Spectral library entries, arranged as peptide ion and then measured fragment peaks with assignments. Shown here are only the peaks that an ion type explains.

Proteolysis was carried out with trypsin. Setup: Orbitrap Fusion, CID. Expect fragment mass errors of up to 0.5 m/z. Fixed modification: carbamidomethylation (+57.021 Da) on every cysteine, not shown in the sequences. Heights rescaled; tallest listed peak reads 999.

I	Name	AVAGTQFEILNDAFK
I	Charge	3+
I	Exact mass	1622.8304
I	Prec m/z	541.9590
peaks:
528.44(999) b6
594.27(526) y5
727.34(488) y13²⁺
707.35(377) y6
529.47(310) b6 M+1
804.41(290) b8
459.44(219) b9²⁺
820.54(209) y7
515.75(207) b10²⁺
480.09(163) y4
410.89(153) y7²⁺
917.37(143) b9
666.12(136) b13²⁺
595.28(120) y5 M+1
805.31(115) b8 M+1
630.34(97) b12²⁺
708.42(96) y6 M+1
918.57(90) b9 M+1
475.30(79) y8²⁺
739.53(75) b14²⁺
$$$$
Posterior probability: 99%

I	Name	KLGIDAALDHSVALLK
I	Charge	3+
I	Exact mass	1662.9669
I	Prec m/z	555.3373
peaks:
768.70(999) y15²⁺
711.76(421) y14²⁺
703.06(236) b14²⁺ or y14-H2O²⁺
759.62(236) b15²⁺ or y15-H2O²⁺
626.95(180) y12²⁺
527.41(144) b5
569.43(141) y11²⁺
767.47(106) y7
444.41(88) y4
598.48(82) b6
$$$$
Posterior probability: 99%

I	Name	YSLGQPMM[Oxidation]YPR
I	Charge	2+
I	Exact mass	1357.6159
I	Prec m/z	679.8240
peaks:
810.42(999) y6
811.49(387) y6 M+1
549.26(220) b5
554.82(201) y9²⁺
995.48(124) y8
532.32(106) b5-NH3
713.53(95) y5
531.32(89) b5-H2O
996.39(85) y8 M+1
938.54(79) y7
346.15(77) b3-H2O
435.24(59) y3
272.19(50) y2
550.35(43) b5 M+1
924.52(37) b8
$$$$
Posterior probability: 85%
Competing matches: YSLGQPM[Oxidation]MYPR 15%

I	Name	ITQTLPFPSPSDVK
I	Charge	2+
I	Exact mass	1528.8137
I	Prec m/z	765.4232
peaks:
973.52(999) y9
974.46(404) y9 M+1
557.33(265) b5
539.32(249) b5-H2O
729.49(78) y7
558.33(70) b5 M+1
529.33(64) a5
426.29(57) b4-H2O
444.28(51) b4
756.38(46) prec-H2O²⁺
658.40(34) y12²⁺
730.53(27) y7 M+1
545.37(26) y5
1086.69(24) y10
801.49(24) b7
783.45(21) b7-H2O
$$$$
Posterior probability: 99%